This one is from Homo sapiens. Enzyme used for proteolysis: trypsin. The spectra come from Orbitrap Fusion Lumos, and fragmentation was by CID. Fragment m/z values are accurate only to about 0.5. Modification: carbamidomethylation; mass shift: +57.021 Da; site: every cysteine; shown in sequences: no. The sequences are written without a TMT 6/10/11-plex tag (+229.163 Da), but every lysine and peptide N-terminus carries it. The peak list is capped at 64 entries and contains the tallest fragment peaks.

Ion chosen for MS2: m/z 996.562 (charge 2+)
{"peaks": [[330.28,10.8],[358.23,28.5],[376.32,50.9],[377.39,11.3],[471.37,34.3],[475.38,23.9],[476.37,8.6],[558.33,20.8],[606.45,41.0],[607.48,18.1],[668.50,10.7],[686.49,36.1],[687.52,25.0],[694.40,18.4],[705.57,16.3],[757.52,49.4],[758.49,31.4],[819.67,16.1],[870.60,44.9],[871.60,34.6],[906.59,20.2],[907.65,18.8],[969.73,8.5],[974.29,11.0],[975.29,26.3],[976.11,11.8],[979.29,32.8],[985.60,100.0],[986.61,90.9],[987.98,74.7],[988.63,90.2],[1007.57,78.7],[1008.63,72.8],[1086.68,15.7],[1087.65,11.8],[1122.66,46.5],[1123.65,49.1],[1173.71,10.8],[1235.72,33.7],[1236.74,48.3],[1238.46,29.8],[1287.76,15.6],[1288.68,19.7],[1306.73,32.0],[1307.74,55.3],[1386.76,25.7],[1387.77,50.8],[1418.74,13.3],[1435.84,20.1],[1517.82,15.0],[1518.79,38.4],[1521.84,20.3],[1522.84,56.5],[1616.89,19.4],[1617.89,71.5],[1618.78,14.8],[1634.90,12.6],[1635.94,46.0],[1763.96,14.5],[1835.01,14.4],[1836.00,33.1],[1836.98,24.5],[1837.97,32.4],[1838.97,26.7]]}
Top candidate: QLSQALDTSNVMVK, near certain
PTMs: only the fixed ones; Theoretical neutral mass: 1991.1127 Da; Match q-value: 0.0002; Observed mass: 1991.109 Da
Interpreted peaks: 330.28: a1; 358.23: b1; 376.32: y1; 377.39: y1 isotope; 471.37: b2; 475.38: y2; 476.37: y2 isotope; 558.33: b3; 606.45: y3; 607.48: y3 isotope; 668.50: b4-H2O; 686.49: b4; 705.57: y4; 757.52: b5; 758.49: b5 isotope; 819.67: y5; 870.60: b6; 906.59: y6; 985.60: b7; 987.98: precursor-H2O^2+; 1007.57: y7; 1086.68: b8; 1087.65: b8 isotope; 1122.66: y8; 1173.71: b9; 1235.72: y9; 1287.76: b10; 1288.68: y10-H2O; 1306.73: y10; 1386.76: b11; 1517.82: b12; 1521.84: y12; 1616.89: b13; 1634.90: y13